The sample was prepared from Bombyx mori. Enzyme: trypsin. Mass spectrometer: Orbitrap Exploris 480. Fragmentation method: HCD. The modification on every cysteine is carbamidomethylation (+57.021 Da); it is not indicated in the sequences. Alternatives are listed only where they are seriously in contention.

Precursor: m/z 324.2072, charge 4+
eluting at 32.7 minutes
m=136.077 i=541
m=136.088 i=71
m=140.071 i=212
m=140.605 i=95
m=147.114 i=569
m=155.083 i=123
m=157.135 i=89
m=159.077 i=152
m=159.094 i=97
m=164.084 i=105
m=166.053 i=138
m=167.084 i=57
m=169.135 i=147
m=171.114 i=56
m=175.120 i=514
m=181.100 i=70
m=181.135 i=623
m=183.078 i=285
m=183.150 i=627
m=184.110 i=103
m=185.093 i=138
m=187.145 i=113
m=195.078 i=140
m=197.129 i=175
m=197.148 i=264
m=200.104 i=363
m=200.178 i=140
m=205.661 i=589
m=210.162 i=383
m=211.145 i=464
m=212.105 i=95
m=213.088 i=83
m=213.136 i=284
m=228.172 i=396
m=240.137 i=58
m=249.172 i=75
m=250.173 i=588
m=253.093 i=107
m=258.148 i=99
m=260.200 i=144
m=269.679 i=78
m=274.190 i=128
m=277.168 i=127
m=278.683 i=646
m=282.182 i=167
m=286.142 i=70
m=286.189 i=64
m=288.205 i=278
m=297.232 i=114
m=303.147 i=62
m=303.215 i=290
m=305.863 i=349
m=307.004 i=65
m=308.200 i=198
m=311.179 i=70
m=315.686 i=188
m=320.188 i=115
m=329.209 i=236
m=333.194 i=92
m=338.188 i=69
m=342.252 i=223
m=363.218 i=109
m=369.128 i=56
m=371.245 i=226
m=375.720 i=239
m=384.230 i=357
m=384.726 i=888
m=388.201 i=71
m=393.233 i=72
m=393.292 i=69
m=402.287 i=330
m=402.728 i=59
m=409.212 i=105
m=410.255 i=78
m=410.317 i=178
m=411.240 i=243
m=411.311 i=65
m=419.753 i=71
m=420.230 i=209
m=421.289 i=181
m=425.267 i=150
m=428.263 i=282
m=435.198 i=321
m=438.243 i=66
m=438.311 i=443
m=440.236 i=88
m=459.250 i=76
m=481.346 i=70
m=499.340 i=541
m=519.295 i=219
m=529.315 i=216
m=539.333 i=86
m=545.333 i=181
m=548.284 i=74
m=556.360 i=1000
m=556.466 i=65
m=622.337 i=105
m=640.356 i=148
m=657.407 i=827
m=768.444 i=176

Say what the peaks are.
147.11 -> y1, 155.08 -> int(GP), 159.08 -> int(TG), 169.14 -> int(VP-CO), 197.13 -> int(VP), 200.10 -> int(AQ), 200.18 -> a2, 210.16 -> b2-H2O, 211.15 -> b2-NH3, 228.17 -> b2, 250.17 -> y4 2+, 278.68 -> y5 2+, 282.18 -> int(PIA), 286.19 -> y2-NH3, 297.23 -> a3, 303.22 -> y2, 308.20 -> b3-NH3, 329.21 -> y6 2+, 384.23 -> y7-H2O 2+, 384.73 -> y7-NH3 2+, 393.23 -> y7 2+, 402.29 -> y3, 410.26 -> int(GPVR), 410.32 -> a4, 419.75 -> y8-H2O 2+, 421.29 -> b4-NH3, 438.31 -> b4, 499.34 -> y4, 539.33 -> y5-NH3, 556.36 -> y5, 657.41 -> y6, 768.44 -> y7-NH3

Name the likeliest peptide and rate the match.
#1 KVPIAQTGPVRK (very high)